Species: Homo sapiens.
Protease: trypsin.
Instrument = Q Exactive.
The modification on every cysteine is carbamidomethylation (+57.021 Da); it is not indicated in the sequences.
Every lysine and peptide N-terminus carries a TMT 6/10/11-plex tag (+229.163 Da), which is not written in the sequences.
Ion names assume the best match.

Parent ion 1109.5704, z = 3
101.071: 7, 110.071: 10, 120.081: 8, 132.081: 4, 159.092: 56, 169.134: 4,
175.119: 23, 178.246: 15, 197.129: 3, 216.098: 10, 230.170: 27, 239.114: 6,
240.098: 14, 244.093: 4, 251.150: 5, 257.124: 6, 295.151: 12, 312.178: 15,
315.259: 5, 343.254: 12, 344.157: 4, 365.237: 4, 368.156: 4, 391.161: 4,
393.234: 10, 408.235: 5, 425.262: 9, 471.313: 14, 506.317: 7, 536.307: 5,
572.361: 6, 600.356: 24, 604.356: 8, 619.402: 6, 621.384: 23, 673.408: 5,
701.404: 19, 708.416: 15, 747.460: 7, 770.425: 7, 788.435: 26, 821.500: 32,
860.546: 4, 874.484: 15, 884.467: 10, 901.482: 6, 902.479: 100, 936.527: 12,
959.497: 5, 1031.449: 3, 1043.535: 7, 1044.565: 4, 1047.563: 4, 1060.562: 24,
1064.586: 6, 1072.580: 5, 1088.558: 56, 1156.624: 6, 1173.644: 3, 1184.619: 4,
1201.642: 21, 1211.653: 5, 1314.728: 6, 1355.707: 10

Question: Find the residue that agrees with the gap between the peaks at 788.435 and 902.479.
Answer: The residue mass of asparagine (N) is 114.043, which matches the gap of 114.044.

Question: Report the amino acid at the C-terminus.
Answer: Arginine, i.e. R.

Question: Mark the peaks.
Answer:
m/z 175.12: y1+ +R
m/z 312.18: y2+ +H
m/z 425.26: y3+ +I
m/z 621.38: y5+ +PV
m/z 708.42: y6+ +S
m/z 821.50: y7+ +L
m/z 936.53: y8+ +D
m/z 1064.59: y9+ +Q
m/z 1211.65: y10+ +F
m/z 1355.71: y12+ +GS
m/z 343.25: b1+ +L
m/z 471.31: b2+ +Q
m/z 600.36: b3+ +E
m/z 701.40: b4+ +T
m/z 788.44: b5+ +S
m/z 902.48: b6+ +N
m/z 1088.56: b7+ +W
m/z 1201.64: b8+ +L
m/z 1314.73: b9+ +L
m/z 295.15: y2-NH3+
m/z 408.24: y3-NH3+
m/z 506.32: y4-H2O+
m/z 604.36: y5-NH3+
m/z 1047.56: y9-NH3+
m/z 770.43: b5-H2O+
m/z 884.47: b6-H2O+
m/z 1184.62: b8-NH3+
m/z 315.26: a1+
m/z 572.36: a3+
m/z 673.41: a4+
m/z 874.48: a6+
m/z 1060.56: a7+
m/z 1173.64: a8+
m/z 169.13: int. PV-CO
m/z 197.13: int. PV
m/z 216.10: int. SQ
m/z 244.09: int. QD
m/z 251.15: int. IH
m/z 257.12: int. QQ
m/z 344.16: int. SQQ
m/z 391.16: int. FQD
m/z 101.07: imm. Q
m/z 110.07: imm. H
m/z 120.08: imm. F
m/z 159.09: imm. W
m/z 230.17: cleaved tag

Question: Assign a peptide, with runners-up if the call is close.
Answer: LQETSNWLLSQQQADGSFQDLSPVIHR (99%)